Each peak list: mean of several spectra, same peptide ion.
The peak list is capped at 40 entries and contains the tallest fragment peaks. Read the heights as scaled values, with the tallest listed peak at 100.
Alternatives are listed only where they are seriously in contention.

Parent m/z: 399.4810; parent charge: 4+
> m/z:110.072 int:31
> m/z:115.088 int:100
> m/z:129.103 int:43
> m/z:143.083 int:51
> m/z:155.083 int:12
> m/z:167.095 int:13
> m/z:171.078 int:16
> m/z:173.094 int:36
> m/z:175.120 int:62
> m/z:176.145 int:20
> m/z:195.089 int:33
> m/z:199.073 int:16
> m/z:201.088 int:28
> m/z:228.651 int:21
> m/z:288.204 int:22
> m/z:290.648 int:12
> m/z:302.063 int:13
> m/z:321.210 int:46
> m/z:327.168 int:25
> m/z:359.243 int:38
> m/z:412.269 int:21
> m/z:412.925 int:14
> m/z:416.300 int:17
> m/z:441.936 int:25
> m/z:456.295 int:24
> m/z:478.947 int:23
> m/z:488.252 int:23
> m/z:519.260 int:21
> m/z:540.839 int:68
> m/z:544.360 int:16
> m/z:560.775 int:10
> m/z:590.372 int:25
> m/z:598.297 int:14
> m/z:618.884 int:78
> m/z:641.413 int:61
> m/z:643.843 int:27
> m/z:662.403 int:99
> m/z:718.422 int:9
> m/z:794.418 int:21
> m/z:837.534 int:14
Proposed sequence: AAESGVSRPVPQLKR, probability 0.99
Elemental formula: C68H119N23O21; Monoisotopic mass: 1593.8951 Da; Explained intensity: 59%; Protein match: DNA primase (dnaG, P0ABS5); Residues: 434-448; Residues whose order the peaks leave open: S7-R8, P9-V10, L13-K14
Marked peaks: a2 = 115.088, b2 = 143.083, internal-AE-CO = 173.094, y1 = 175.120, internal-AE = 201.088, y5++ = 321.210, y11+++ = 412.925, y3 = 416.300, y12+++ = 441.936, y9++ = 540.839, y4 = 544.360, y10++ = 590.372, y11++ = 618.884, y5 = 641.413, y12++ = 662.403, y7 = 837.534

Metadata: Source species: Escherichia coli. Fragmentation method: HCD.